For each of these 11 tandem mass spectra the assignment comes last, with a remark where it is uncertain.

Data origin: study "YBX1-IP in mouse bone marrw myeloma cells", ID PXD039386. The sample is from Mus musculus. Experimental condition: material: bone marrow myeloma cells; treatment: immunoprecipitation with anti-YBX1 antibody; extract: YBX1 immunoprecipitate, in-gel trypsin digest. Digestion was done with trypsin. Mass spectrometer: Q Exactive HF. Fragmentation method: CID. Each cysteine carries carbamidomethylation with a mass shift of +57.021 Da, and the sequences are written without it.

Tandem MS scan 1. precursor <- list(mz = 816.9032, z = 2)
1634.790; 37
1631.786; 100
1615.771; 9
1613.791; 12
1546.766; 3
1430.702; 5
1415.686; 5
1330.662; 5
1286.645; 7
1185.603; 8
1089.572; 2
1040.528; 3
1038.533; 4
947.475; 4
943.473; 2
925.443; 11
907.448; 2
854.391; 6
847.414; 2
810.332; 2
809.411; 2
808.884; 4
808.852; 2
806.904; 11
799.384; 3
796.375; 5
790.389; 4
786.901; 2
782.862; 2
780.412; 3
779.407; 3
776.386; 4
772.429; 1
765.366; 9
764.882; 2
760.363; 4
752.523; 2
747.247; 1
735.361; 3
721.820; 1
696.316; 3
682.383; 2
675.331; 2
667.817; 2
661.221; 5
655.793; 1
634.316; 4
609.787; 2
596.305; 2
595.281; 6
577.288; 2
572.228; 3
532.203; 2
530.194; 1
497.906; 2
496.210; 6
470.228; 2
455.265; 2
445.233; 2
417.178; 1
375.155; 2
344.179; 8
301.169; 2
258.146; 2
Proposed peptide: SHDGVVIAGYTSGDVR
Chance of being right: 90%
Alternative assignments: n/a
Chemical formula: C69H109N21O25
Calculated mass: 1631.7903 Da
Measured neutral mass: 1631.792 Da
Fragment matches:
1634.790; 37 ?
1631.786; 100 ?
1615.771; 9 ?
1613.791; 12 ?
1546.766; 3 ?
1430.702; 5 ?
1415.686; 5 ?
1330.662; 5 ?
1286.645; 7 ?
1185.603; 8 ?
1089.572; 2 ?
1040.528; 3 ?
1038.533; 4 y10
947.475; 4 ?
943.473; 2 ?
925.443; 11 y9
907.448; 2 ?
854.391; 6 y8
847.414; 2 ?
810.332; 2 ?
809.411; 2 ?
808.884; 4 ?
808.852; 2 ?
806.904; 11 ?
799.384; 3 ?
796.375; 5 ?
790.389; 4 ?
786.901; 2 ?
782.862; 2 ?
780.412; 3 ?
779.407; 3 b8
776.386; 4 ?
772.429; 1 ?
765.366; 9 ?
764.882; 2 y15-17^2+
760.363; 4 ?
752.523; 2 ?
747.247; 1 ?
735.361; 3 ?
721.820; 1 ?
696.316; 3 ?
682.383; 2 ?
675.331; 2 ?
667.817; 2 ?
661.221; 5 ?
655.793; 1 ?
634.316; 4 y6
609.787; 2 ?
596.305; 2 ?
595.281; 6 b6
577.288; 2 ?
572.228; 3 ?
532.203; 2 ?
530.194; 1 ?
497.906; 2 ?
496.210; 6 b5
470.228; 2 ?
455.265; 2 ?
445.233; 2 ?
417.178; 1 ?
375.155; 2 ?
344.179; 8 ?
301.169; 2 ?
258.146; 2 ?

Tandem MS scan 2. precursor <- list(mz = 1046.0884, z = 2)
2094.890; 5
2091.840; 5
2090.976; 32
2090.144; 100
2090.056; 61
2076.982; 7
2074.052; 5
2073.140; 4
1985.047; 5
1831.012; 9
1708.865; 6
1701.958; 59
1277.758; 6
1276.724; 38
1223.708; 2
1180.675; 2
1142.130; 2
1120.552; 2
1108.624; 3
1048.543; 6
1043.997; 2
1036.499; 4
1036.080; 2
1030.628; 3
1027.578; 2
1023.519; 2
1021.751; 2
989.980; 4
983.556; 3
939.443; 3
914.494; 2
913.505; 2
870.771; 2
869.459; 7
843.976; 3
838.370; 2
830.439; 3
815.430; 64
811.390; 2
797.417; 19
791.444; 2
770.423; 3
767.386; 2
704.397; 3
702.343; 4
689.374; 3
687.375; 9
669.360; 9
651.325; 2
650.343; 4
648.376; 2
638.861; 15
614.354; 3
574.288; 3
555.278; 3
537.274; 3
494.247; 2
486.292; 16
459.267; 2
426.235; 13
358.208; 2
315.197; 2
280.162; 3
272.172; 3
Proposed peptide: LFEPSLQPPVIQQQPLEK
Chance of being right: 90%
Alternative assignments: n/a
Chemical formula: C97H155N23O28
Calculated mass: 2090.1412 Da
Measured neutral mass: 2090.162 Da
Fragment matches:
2094.890; 5 ?
2091.840; 5 ?
2090.976; 32 ?
2090.144; 100 ?
2090.056; 61 ?
2076.982; 7 ?
2074.052; 5 ?
2073.140; 4 ?
1985.047; 5 ?
1831.012; 9 y16
1708.865; 6 ?
1701.958; 59 y15
1277.758; 6 ?
1276.724; 38 y11
1223.708; 2 ?
1180.675; 2 ?
1142.130; 2 ?
1120.552; 2 ?
1108.624; 3 b10
1048.543; 6 ?
1043.997; 2 ?
1036.499; 4 ?
1036.080; 2 ?
1030.628; 3 ?
1027.578; 2 ?
1023.519; 2 ?
1021.751; 2 ?
989.980; 4 ?
983.556; 3 y8
939.443; 3 ?
914.494; 2 ?
913.505; 2 ?
870.771; 2 ?
869.459; 7 ?
843.976; 3 ?
838.370; 2 ?
830.439; 3 ?
815.430; 64 b7
811.390; 2 ?
797.417; 19 b7-18
791.444; 2 ?
770.423; 3 ?
767.386; 2 ?
704.397; 3 ?
702.343; 4 ?
689.374; 3 ?
687.375; 9 b6
669.360; 9 b6-18
651.325; 2 ?
650.343; 4 ?
648.376; 2 ?
638.861; 15 y11^2+
614.354; 3 y5
574.288; 3 b5
555.278; 3 ?
537.274; 3 ?
494.247; 2 ?
486.292; 16 y4
459.267; 2 ?
426.235; 13 internal-PSLQ
358.208; 2 ?
315.197; 2 ?
280.162; 3 ?
272.172; 3 ?

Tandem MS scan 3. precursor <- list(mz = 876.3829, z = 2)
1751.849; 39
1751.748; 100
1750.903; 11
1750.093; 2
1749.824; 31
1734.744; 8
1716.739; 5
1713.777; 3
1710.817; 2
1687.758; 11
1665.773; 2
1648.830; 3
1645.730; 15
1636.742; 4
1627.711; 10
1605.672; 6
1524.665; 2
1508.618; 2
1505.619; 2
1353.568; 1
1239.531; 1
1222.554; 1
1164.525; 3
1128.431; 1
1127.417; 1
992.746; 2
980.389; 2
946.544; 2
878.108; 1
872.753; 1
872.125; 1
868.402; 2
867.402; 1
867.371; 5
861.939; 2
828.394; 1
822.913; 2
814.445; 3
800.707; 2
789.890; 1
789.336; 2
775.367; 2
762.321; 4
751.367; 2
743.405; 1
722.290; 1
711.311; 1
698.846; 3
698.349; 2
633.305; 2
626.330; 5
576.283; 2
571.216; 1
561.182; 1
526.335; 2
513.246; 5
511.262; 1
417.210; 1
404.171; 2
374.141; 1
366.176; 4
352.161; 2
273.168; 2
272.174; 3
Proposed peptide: DLHFLM(ox)ECNHEYK
Chance of being right: 90%
Alternative assignments: n/a
Chemical formula: C76H110N20O24S2
Calculated mass: 1750.7443 Da
Measured neutral mass: 1750.751 Da
Fragment matches:
1751.849; 39 ?
1751.748; 100 ?
1750.903; 11 ?
1750.093; 2 ?
1749.824; 31 ?
1734.744; 8 ?
1716.739; 5 ?
1713.777; 3 ?
1710.817; 2 ?
1687.758; 11 ?
1665.773; 2 ?
1648.830; 3 ?
1645.730; 15 ?
1636.742; 4 y12
1627.711; 10 ?
1605.672; 6 b12
1524.665; 2 ?
1508.618; 2 ?
1505.619; 2 y11-18
1353.568; 1 ?
1239.531; 1 y9
1222.554; 1 ?
1164.525; 3 ?
1128.431; 1 ?
1127.417; 1 ?
992.746; 2 ?
980.389; 2 ?
946.544; 2 ?
878.108; 1 ?
872.753; 1 ?
872.125; 1 ?
868.402; 2 ?
867.402; 1 ?
867.371; 5 parent-18^2+
861.939; 2 ?
828.394; 1 ?
822.913; 2 ?
814.445; 3 ?
800.707; 2 ?
789.890; 1 ?
789.336; 2 ?
775.367; 2 ?
762.321; 4 y11^2+
751.367; 2 ?
743.405; 1 ?
722.290; 1 ?
711.311; 1 ?
698.846; 3 ?
698.349; 2 ?
633.305; 2 ?
626.330; 5 b5
576.283; 2 y4
571.216; 1 ?
561.182; 1 ?
526.335; 2 ?
513.246; 5 b4
511.262; 1 ?
417.210; 1 ?
404.171; 2 ?
374.141; 1 ?
366.176; 4 b3
352.161; 2 ?
273.168; 2 ?
272.174; 3 ?

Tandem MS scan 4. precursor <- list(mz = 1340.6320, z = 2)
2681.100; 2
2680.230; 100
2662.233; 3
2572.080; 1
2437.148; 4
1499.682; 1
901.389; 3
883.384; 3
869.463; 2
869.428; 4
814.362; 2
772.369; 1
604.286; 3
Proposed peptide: DQPDGTSLSPAQSPSQSQPPAACTPR
Chance of being right: 60%
Alternative assignments: anything else (confidence 40%)
Measured neutral mass: 2679.249 Da
Fragment matches:
2681.100; 2 ?
2680.230; 100 parent
2662.233; 3 ?
2572.080; 1 ?
2437.148; 4 y24
1499.682; 1 ?
901.389; 3 b9
883.384; 3 b9-18
869.463; 2 ?
869.428; 4 y8
814.362; 2 b8
772.369; 1 y7
604.286; 3 y5

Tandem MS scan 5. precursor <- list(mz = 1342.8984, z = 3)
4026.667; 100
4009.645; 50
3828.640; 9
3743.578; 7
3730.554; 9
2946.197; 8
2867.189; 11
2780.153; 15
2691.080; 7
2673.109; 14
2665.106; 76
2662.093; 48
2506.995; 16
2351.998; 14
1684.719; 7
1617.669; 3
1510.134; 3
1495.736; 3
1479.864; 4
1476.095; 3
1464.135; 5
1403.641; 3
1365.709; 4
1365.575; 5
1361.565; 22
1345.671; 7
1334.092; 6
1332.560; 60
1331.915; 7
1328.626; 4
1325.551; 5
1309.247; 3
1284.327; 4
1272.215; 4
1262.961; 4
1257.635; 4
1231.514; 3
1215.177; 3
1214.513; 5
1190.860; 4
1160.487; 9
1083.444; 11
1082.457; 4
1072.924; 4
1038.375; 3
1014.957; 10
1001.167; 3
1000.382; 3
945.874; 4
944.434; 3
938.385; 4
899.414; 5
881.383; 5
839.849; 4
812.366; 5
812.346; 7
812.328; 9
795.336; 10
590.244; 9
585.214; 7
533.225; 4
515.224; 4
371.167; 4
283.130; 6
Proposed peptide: NFCYGGISNFSNPGCCYGSSLYRPWGSGSGFGYSTY
Chance of being right: 90%
Alternative assignments: n/a
Chemical formula: C179H240N46O56S3
Calculated mass: 4025.6508 Da
Measured neutral mass: 4025.673 Da
Fragment matches:
4026.667; 100 parent
4009.645; 50 ?
3828.640; 9 ?
3743.578; 7 ?
3730.554; 9 ?
2946.197; 8 ?
2867.189; 11 y26
2780.153; 15 y25
2691.080; 7 ?
2673.109; 14 ?
2665.106; 76 ?
2662.093; 48 b23
2506.995; 16 ?
2351.998; 14 y21
1684.719; 7 y15
1617.669; 3 ?
1510.134; 3 ?
1495.736; 3 ?
1479.864; 4 ?
1476.095; 3 ?
1464.135; 5 b25-18^2+
1403.641; 3 ?
1365.709; 4 ?
1365.575; 5 y13
1361.565; 22 b12
1345.671; 7 ?
1334.092; 6 ?
1332.560; 60 ?
1331.915; 7 ?
1328.626; 4 ?
1325.551; 5 ?
1309.247; 3 ?
1284.327; 4 ?
1272.215; 4 ?
1262.961; 4 ?
1257.635; 4 ?
1231.514; 3 ?
1215.177; 3 ?
1214.513; 5 ?
1190.860; 4 ?
1160.487; 9 b10
1083.444; 11 ?
1082.457; 4 y11
1072.924; 4 ?
1038.375; 3 ?
1014.957; 10 y19^2+
1001.167; 3 ?
1000.382; 3 ?
945.874; 4 ?
944.434; 3 ?
938.385; 4 y9
899.414; 5 y16^2+
881.383; 5 y8
839.849; 4 ?
812.366; 5 ?
812.346; 7 b7
812.328; 9 ?
795.336; 10 ?
590.244; 9 y5
585.214; 7 b4
533.225; 4 y4
515.224; 4 y4-18
371.167; 4 ?
283.130; 6 y2

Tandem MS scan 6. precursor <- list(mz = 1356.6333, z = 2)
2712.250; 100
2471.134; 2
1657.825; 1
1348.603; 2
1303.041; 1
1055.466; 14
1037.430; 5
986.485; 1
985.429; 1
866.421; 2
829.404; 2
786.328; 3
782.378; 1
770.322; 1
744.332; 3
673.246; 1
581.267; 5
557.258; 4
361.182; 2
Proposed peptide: IQEADNDPTAPPYDSIQIYGYEGR
Chance of being right: 90%
Alternative assignments: n/a
Chemical formula: C119H174N30O43
Calculated mass: 2711.2351 Da
Measured neutral mass: 2711.252 Da
Fragment matches:
2712.250; 100 parent
2471.134; 2 y22
1657.825; 1 ?
1348.603; 2 ?
1303.041; 1 ?
1055.466; 14 b10
1037.430; 5 ?
986.485; 1 ?
985.429; 1 ?
866.421; 2 ?
829.404; 2 y14^2+
786.328; 3 b7
782.378; 1 ?
770.322; 1 ?
744.332; 3 y6
673.246; 1 ?
581.267; 5 y5
557.258; 4 b5
361.182; 2 y3

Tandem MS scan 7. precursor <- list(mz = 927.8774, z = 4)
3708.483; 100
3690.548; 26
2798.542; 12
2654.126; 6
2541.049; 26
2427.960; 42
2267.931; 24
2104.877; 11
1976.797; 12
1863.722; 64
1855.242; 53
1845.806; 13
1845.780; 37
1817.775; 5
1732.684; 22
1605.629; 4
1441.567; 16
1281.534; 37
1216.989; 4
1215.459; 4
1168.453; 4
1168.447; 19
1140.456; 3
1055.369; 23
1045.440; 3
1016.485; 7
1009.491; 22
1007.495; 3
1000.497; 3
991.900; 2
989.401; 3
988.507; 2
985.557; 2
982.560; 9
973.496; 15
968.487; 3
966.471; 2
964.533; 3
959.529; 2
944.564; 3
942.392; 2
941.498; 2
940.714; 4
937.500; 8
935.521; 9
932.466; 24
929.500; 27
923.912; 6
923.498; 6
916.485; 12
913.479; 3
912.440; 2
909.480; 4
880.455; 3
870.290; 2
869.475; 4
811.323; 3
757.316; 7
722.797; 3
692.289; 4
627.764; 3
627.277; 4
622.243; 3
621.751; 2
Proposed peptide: ACHCPDAGGELICYQLPGCHGNFSDAEEGDSER
Chance of being right: 90%
Alternative assignments: n/a
Chemical formula: C150H222N46O57S4
Calculated mass: 3707.4770 Da
Measured neutral mass: 3707.480 Da
Fragment matches:
3708.483; 100 parent
3690.548; 26 ?
2798.542; 12 ?
2654.126; 6 y23
2541.049; 26 y22
2427.960; 42 y21
2267.931; 24 y20
2104.877; 11 y19
1976.797; 12 y18
1863.722; 64 y17
1855.242; 53 ?
1845.806; 13 ?
1845.780; 37 b16
1817.775; 5 a16
1732.684; 22 b15
1605.629; 4 ?
1441.567; 16 b13
1281.534; 37 b12
1216.989; 4 ?
1215.459; 4 ?
1168.453; 4 b11
1168.447; 19 ?
1140.456; 3 b20-17^2+
1055.369; 23 b10
1045.440; 3 ?
1016.485; 7 ?
1009.491; 22 ?
1007.495; 3 ?
1000.497; 3 ?
991.900; 2 ?
989.401; 3 ?
988.507; 2 ?
985.557; 2 ?
982.560; 9 ?
973.496; 15 ?
968.487; 3 ?
966.471; 2 ?
964.533; 3 ?
959.529; 2 ?
944.564; 3 ?
942.392; 2 ?
941.498; 2 ?
940.714; 4 ?
937.500; 8 ?
935.521; 9 ?
932.466; 24 ?
929.500; 27 ?
923.912; 6 ?
923.498; 6 ?
916.485; 12 ?
913.479; 3 ?
912.440; 2 ?
909.480; 4 ?
880.455; 3 ?
870.290; 2 ?
869.475; 4 ?
811.323; 3 ?
757.316; 7 ?
722.797; 3 ?
692.289; 4 y6
627.764; 3 ?
627.277; 4 ?
622.243; 3 ?
621.751; 2 ?

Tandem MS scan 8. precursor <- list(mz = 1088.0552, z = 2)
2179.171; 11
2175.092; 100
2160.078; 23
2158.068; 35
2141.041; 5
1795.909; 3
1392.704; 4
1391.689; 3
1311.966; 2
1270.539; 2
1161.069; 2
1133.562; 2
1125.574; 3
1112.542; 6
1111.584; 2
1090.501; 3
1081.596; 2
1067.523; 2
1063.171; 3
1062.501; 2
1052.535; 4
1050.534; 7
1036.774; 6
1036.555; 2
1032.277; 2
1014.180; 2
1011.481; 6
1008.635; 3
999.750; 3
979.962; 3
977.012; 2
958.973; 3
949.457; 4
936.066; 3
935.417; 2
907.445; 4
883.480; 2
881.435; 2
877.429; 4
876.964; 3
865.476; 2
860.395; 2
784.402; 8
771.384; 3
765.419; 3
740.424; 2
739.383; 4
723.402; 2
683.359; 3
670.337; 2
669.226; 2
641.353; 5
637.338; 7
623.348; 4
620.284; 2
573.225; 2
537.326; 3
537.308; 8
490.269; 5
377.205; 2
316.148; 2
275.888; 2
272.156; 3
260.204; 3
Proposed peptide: LFTFQFNNLGNNDINYIK
Chance of being right: 90%
Alternative assignments: n/a
Chemical formula: C101H147N25O29
Calculated mass: 2174.0797 Da
Measured neutral mass: 2174.096 Da
Fragment matches:
2179.171; 11 ?
2175.092; 100 parent
2160.078; 23 ?
2158.068; 35 ?
2141.041; 5 ?
1795.909; 3 y15-18
1392.704; 4 y12 13C
1391.689; 3 y12
1311.966; 2 ?
1270.539; 2 ?
1161.069; 2 ?
1133.562; 2 ?
1125.574; 3 b9
1112.542; 6 ?
1111.584; 2 ?
1090.501; 3 ?
1081.596; 2 ?
1067.523; 2 ?
1063.171; 3 ?
1062.501; 2 ?
1052.535; 4 ?
1050.534; 7 y9
1036.774; 6 ?
1036.555; 2 ?
1032.277; 2 ?
1014.180; 2 ?
1011.481; 6 ?
1008.635; 3 ?
999.750; 3 ?
979.962; 3 ?
977.012; 2 ?
958.973; 3 ?
949.457; 4 y16-17^2+
936.066; 3 ?
935.417; 2 ?
907.445; 4 y15^2+
883.480; 2 ?
881.435; 2 b7-17
877.429; 4 ?
876.964; 3 ?
865.476; 2 ?
860.395; 2 ?
784.402; 8 b6
771.384; 3 ?
765.419; 3 y6
740.424; 2 ?
739.383; 4 ?
723.402; 2 ?
683.359; 3 ?
670.337; 2 ?
669.226; 2 ?
641.353; 5 ?
637.338; 7 b5
623.348; 4 ?
620.284; 2 ?
573.225; 2 ?
537.326; 3 ?
537.308; 8 y4
490.269; 5 ?
377.205; 2 ?
316.148; 2 ?
275.888; 2 ?
272.156; 3 ?
260.204; 3 ?

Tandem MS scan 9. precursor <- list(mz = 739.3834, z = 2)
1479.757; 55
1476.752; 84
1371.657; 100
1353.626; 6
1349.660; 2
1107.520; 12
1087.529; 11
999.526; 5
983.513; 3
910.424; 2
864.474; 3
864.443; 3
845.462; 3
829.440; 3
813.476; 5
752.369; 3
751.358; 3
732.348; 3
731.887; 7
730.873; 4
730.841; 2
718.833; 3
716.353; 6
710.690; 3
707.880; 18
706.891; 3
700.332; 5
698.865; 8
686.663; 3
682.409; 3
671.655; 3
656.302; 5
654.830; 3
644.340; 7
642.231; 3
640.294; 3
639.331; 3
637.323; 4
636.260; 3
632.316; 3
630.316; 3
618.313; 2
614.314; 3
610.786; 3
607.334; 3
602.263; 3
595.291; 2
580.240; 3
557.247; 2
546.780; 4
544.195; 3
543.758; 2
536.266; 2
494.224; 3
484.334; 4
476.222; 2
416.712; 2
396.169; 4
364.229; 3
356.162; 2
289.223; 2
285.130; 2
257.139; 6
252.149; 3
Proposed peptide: KQIEDLNM(ox)TLEK
Chance of being right: 90%
Alternative assignments: n/a
Chemical formula: C62H108N16O23S
Calculated mass: 1476.7494 Da
Measured neutral mass: 1476.752 Da
Fragment matches:
1479.757; 55 ?
1476.752; 84 ?
1371.657; 100 ?
1353.626; 6 ?
1349.660; 2 y11
1107.520; 12 ?
1087.529; 11 ?
999.526; 5 ?
983.513; 3 ?
910.424; 2 ?
864.474; 3 ?
864.443; 3 y7
845.462; 3 ?
829.440; 3 ?
813.476; 5 ?
752.369; 3 ?
751.358; 3 y6
732.348; 3 ?
731.887; 7 ?
730.873; 4 parent-17^2+
730.841; 2 ?
718.833; 3 ?
716.353; 6 ?
710.690; 3 ?
707.880; 18 ?
706.891; 3 ?
700.332; 5 ?
698.865; 8 ?
686.663; 3 ?
682.409; 3 ?
671.655; 3 ?
656.302; 5 ?
654.830; 3 ?
644.340; 7 ?
642.231; 3 ?
640.294; 3 ?
639.331; 3 ?
637.323; 4 y5
636.260; 3 ?
632.316; 3 ?
630.316; 3 ?
618.313; 2 ?
614.314; 3 b5
610.786; 3 ?
607.334; 3 ?
602.263; 3 ?
595.291; 2 ?
580.240; 3 ?
557.247; 2 ?
546.780; 4 ?
544.195; 3 ?
543.758; 2 ?
536.266; 2 b9-18^2+
494.224; 3 ?
484.334; 4 ?
476.222; 2 ?
416.712; 2 ?
396.169; 4 ?
364.229; 3 ?
356.162; 2 ?
289.223; 2 ?
285.130; 2 ?
257.139; 6 ?
252.149; 3 ?

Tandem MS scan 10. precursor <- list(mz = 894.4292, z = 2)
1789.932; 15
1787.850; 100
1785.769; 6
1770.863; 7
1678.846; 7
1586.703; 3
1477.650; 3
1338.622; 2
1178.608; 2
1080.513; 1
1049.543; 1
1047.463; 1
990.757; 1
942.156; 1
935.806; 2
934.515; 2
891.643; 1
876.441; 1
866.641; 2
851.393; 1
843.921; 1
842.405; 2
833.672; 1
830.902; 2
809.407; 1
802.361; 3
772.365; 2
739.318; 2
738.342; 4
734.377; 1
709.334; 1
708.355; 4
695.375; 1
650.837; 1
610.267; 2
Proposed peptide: ALQHCEDLIQQYNR
Chance of being right: 90%
Alternative assignments: n/a
Chemical formula: C75H118N24O25S
Calculated mass: 1786.8421 Da
Measured neutral mass: 1786.844 Da
Fragment matches:
1789.932; 15 ?
1787.850; 100 parent
1785.769; 6 ?
1770.863; 7 ?
1678.846; 7 ?
1586.703; 3 y12-17
1477.650; 3 ?
1338.622; 2 y10
1178.608; 2 ?
1080.513; 1 b9
1049.543; 1 y8
1047.463; 1 ?
990.757; 1 ?
942.156; 1 ?
935.806; 2 ?
934.515; 2 y7
891.643; 1 ?
876.441; 1 ?
866.641; 2 ?
851.393; 1 ?
843.921; 1 ?
842.405; 2 ?
833.672; 1 ?
830.902; 2 ?
809.407; 1 ?
802.361; 3 y12^2+
772.365; 2 ?
739.318; 2 b6
738.342; 4 y11^2+
734.377; 1 ?
709.334; 1 ?
708.355; 4 y5
695.375; 1 ?
650.837; 1 ?
610.267; 2 b5

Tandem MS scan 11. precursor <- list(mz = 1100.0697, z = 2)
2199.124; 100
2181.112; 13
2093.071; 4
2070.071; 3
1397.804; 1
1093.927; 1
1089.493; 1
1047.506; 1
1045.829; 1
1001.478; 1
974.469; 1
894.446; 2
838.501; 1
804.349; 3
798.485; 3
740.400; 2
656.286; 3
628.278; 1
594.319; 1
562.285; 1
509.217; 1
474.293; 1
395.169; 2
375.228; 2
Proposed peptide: EHQNFFGLDEALGPVAVSLR
Chance of being right: 90%
Alternative assignments: n/a
Chemical formula: C99H151N27O30
Calculated mass: 2198.1120 Da
Measured neutral mass: 2198.125 Da
Fragment matches:
2199.124; 100 parent
2181.112; 13 ?
2093.071; 4 ?
2070.071; 3 y19
1397.804; 1 ?
1093.927; 1 ?
1089.493; 1 ?
1047.506; 1 ?
1045.829; 1 ?
1001.478; 1 ?
974.469; 1 ?
894.446; 2 ?
838.501; 1 ?
804.349; 3 ?
798.485; 3 y8
740.400; 2 ?
656.286; 3 b5
628.278; 1 ?
594.319; 1 ?
562.285; 1 ?
509.217; 1 b4
474.293; 1 ?
395.169; 2 b3
375.228; 2 y3